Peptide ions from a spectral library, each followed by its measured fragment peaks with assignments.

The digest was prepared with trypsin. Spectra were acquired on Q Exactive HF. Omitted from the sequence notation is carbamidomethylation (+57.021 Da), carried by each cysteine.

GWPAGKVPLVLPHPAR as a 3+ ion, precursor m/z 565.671
577.322[999] (y(5))
999.612[742] (y(9))
216.114[482] (a(2))
132.081[408]
343.209[387] (y(3))
129.103[373]
244.109[345] (b(2))
354.214[332] (int. PAGK)
175.119[310] (y(1))
453.283[290] (int. PAGKV)
289.164[284] (y(5)^2)
185.165[253] (int. LV-CO)
187.087[238]
136.076[237]
186.124[224] (int. GK)
187.144[219]
120.081[207]
235.120[199] (int. PH)
917.458[197]
173.129[196]
435.273[185]
169.097[179] (int. PA)
141.102[179] (int. PA-CO)
690.408[174] (y(6))
211.145[160] (int. PL)
201.124[146]
199.181[144]
183.149[144] (int. PL-CO)
147.113[140]
310.213[140] (int. VPL)
215.139[140]
367.750[135]
240.638[132] (y(4)^2)
381.747[132]
484.633[131] (y(14)^3)
213.160[122] (int. LV)
143.118[118]
762.491[112]
1098.680[110] (y(10))
226.118[105] (int. PAG)
Match confidence: 99%

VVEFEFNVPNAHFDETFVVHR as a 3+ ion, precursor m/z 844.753
785.387[999] (y(13)^2+i)
784.887[916] (y(13)^2)
199.145[683] (b(2))
1568.767[673] (y(13))
1149.571[367] (y(9))
915.499[366]
175.120[332] (y(1))
229.119[324] (int. VE)
277.119[311] (int. EF)
328.187[311] (b(3))
914.496[274]
249.124[264] (int. TF)
201.124[252] (int. VE-CO)
262.119[227] (int. FN)
1002.502[214] (y(8))
1286.630[191] (y(10))
964.979[189] (y(16)^2)
1103.533[180]
283.140[180] (int. PNA)
887.474[179] (y(7))
973.545[174]
259.109[161] (int. EF-H2O)
1044.553[159]
231.114[155] (int. TF-H2O)
972.553[155]
312.180[151] (y(2))
406.163[142] (int. EFE)
391.161[141] (int. EFN)
388.149[132] (int. EFE-H2O)
318.182[132]
212.104[125] (int. PN)
834.917[125]
643.822[124] (y(10)^2)
776.372[123] (y(13)-NH3^2)
834.425[120] (y(14)^2)
1105.503[116]
1168.047[116]
187.072[115]
411.247[113] (y(3))
420.199[108] (int. PNAH)
Match confidence: 99%